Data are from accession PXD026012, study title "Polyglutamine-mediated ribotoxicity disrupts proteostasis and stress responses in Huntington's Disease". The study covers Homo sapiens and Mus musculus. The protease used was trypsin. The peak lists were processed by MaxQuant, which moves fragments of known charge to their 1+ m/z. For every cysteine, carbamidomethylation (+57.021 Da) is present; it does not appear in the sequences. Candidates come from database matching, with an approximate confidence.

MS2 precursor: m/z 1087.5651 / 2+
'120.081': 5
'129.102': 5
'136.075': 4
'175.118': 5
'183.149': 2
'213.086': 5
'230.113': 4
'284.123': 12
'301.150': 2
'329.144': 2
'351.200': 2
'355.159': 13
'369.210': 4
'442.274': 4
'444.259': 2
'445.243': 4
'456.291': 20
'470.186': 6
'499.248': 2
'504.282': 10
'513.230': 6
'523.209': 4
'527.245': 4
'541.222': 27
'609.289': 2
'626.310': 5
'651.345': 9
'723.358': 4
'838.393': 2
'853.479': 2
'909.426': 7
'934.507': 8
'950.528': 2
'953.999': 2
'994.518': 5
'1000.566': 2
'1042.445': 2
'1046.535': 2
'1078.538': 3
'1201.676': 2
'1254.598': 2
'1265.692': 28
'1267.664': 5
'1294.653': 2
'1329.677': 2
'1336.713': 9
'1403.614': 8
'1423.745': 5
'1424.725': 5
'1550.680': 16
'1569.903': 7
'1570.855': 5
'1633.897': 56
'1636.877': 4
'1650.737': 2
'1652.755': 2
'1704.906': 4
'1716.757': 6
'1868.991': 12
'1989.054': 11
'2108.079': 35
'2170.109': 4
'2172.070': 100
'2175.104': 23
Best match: GEPDAAPLSAPAFSLVFPM(ox)LK 0.98
Mods: oxidation on M19; Mass error: +1.2 ppm; Bonds covered: 11 of 20; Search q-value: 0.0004; Protein: Stalled ribosome sensor GCN1 (Gcn1, E9PVA8)
Peak identities: imm(F) 120.081, y1-H2O 129.102, b3 284.123, int. PDAA 355.159, int. APLS 369.210, b5 470.186, y4 504.282, a6 513.230, b6-H2O 523.209, b6 541.222, y5 651.345, b9 838.393, b10 909.426, y8 950.528, y19++ 994.518, p-H2O++ 1078.538, y11 1265.692, y12 1336.713, y13 1423.745, b15 1424.725, y15-CH4SO 1569.903, y15 1633.897, y16 1704.906